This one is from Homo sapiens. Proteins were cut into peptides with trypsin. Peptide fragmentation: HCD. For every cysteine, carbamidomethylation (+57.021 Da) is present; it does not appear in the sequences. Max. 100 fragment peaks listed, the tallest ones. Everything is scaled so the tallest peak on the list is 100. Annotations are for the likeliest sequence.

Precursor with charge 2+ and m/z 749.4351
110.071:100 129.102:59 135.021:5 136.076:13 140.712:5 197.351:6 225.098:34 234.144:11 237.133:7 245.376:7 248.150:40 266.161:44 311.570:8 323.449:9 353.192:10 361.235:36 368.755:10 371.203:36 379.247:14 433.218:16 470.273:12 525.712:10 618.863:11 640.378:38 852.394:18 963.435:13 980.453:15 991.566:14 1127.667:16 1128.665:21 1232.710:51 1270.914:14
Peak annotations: 234.144: y_2 +SK, 371.203: y_3 +H, 470.273: y_4 +V, 640.378: y_6 +GL, 991.566: y_9 +THI, 1232.710: y_11 +LQ, 266.161: b_2 +HK, 379.247: b_3 +L, 1127.667: b_10, 129.102: y_1-18, 353.192: y_3-18, 248.150: b_2-18, 361.235: b_3-18, 225.098: int HS, 237.133: int VH, 110.071: immonium H, 1128.665: b_10 13C
Best candidate: HKLQTHIGLVHSK
Estimated confidence: 99%
Modified residues: none
Molecular formula: C67H112N22O17
Theoretical neutral mass: 1496.8576 Da
Error: -1.3 ppm
Matched intensity: 77%
Cleavages seen: 7 of 12
Protein's organism: Homo sapiens
Observed mass: 1496.856 Da